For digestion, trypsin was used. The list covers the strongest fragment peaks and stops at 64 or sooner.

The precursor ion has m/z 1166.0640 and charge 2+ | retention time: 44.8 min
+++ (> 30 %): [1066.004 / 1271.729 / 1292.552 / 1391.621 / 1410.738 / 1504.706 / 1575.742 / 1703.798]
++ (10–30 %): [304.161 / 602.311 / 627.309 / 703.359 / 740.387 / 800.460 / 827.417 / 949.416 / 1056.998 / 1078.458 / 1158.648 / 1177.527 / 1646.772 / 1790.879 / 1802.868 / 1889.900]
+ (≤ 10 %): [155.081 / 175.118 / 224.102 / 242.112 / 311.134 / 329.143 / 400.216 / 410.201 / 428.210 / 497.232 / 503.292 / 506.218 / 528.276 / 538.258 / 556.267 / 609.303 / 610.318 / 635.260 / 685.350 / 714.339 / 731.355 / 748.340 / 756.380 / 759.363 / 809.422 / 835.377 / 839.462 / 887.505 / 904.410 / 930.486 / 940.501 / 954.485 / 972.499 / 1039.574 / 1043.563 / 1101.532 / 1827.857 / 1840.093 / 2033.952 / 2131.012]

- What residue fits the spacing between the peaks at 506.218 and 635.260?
  Peak-to-peak difference 129.042; matches glutamate (E), residue mass 129.043.

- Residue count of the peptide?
  23 amino acid residues.

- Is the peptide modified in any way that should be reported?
  The answer is no.

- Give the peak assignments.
  175.118 y1
304.161 y2
506.218 y4
635.260 y5
748.340 y6
835.377 y7
949.416 y8
1078.458 y9
1177.527 y10
1292.552 y11
1391.621 y12
1504.706 y13
1575.742 y14
1646.772 y15
1703.798 y16
1802.868 y17
1889.900 y18
2033.952 y20
2131.012 y21
1066.004 y21++
685.350 b8
756.380 b9
827.417 b10
940.501 b11
1039.574 b12
1056.998 y21-H2O++
610.318 b7-H2O
155.081 int PG
224.102 int SPG-H2O
242.112 int SPG
329.143 int SPGS
428.210 int PGSSV

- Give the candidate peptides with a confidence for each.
  LSPGSSVGAAIVDVENSLESDER, 99%

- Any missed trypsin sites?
  None present.

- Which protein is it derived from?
  5'-3' exoribonuclease 3 (XRN3, Q9FQ03), residues 478 to 500; the same sequence is also encoded elsewhere (other genes: 3).